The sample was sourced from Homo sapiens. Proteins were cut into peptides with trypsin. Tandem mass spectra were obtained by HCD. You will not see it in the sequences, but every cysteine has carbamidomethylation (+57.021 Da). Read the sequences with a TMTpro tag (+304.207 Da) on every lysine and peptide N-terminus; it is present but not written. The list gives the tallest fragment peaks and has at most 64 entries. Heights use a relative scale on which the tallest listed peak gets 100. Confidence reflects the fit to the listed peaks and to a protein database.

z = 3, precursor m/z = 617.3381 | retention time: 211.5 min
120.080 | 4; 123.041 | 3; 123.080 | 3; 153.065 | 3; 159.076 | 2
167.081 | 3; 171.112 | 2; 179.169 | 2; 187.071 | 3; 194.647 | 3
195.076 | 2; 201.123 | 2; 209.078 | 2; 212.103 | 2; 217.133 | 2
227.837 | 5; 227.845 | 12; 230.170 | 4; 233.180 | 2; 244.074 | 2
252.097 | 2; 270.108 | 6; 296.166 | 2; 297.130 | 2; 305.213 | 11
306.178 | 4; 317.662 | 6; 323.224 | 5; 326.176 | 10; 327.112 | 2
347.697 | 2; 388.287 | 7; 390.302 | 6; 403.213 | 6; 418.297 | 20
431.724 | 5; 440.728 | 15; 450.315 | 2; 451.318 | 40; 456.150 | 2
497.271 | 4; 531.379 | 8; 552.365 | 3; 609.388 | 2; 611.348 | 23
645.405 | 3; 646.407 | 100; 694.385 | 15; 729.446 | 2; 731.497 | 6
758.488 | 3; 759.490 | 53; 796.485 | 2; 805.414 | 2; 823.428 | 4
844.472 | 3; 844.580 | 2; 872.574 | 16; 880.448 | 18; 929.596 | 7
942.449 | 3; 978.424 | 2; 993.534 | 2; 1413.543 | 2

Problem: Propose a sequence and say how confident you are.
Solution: ILDILGET(ph)CK
Estimated confidence: 99%

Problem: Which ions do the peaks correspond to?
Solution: b3 646.407, b4 759.490, y1 451.318, y2 611.348, b1 418.297, y5-H3PO4 880.448, b5 872.574, y3-H3PO4 694.385, y5-H3PO4++ 440.728, whole tag 305.213, b2 531.379, b6 929.596, a4 731.497, a1 390.302, y4-H3PO4 823.428, y2++ 306.178, y6-H3PO4++ 497.271, GE internal 187.071, y5 978.424, GE-CO internal 159.076, LG internal 171.112, y6-H3PO4 993.534, a5 844.580, y3-H3PO4++ 347.697

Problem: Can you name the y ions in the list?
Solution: y1, y2 and y5.

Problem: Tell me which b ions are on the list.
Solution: b1, b2, b3, b4, b5 and b6.

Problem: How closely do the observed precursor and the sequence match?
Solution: A theoretical m/z of 617.3379 puts the error at +0.4 ppm.